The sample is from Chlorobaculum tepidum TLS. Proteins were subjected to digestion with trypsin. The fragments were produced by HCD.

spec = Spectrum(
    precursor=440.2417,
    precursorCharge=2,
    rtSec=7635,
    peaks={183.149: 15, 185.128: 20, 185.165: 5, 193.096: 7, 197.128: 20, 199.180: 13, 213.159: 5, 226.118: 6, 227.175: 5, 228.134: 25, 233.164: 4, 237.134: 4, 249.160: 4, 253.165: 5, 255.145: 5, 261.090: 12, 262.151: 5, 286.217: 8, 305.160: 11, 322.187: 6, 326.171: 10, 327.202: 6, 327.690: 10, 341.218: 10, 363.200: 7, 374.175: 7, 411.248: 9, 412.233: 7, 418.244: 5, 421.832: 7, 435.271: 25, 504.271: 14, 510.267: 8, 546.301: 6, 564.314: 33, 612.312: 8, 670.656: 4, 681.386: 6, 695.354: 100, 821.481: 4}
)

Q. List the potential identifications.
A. AIMELFR (99%)

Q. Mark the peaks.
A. 185.128 (b2), 261.090 (ME internal), 305.160 (y2-NH3), 322.187 (y2), 374.175 (IME internal), 418.244 (y3-NH3), 435.271 (y3), 546.301 (y4-H2O), 564.314 (y4), 695.354 (y5)